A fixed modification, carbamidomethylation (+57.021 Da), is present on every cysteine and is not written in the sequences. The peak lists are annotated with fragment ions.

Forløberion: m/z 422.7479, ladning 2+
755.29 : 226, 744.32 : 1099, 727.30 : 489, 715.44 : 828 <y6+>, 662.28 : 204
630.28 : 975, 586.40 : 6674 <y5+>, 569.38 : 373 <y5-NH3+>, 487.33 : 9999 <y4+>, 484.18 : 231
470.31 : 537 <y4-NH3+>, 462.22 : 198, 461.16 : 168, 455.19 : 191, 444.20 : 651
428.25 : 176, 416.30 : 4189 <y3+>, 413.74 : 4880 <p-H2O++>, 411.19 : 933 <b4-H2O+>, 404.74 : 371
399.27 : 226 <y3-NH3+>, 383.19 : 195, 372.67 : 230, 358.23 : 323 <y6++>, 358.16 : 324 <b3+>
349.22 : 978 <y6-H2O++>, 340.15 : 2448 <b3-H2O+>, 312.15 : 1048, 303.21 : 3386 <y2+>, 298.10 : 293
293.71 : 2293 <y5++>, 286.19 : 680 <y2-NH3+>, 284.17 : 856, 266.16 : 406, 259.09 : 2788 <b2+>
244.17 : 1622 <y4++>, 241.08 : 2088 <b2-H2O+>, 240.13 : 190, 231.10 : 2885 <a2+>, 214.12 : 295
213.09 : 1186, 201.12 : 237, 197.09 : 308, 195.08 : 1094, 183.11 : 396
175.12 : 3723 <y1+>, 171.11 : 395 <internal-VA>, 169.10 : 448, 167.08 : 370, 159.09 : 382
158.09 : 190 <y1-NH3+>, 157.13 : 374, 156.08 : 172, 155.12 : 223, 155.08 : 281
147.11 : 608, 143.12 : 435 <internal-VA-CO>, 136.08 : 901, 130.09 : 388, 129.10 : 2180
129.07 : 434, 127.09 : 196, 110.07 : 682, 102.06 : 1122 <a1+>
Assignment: EEVAIKR
Certainty: 99%
Theoretical neutral mass: 843.4814 Da; Error: -0.2 ppm; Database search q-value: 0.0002; From protein: Histidine--tRNA ligase, mitochondrial (HARS2, P49590); Species: Homo sapiens; Residues whose order the peaks leave open: none

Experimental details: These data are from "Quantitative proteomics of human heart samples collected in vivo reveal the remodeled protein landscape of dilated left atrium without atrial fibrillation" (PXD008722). The sample analysed here came from Homo sapiens. Digestion: trypsin. Run on Q Exactive, fragmented with HCD.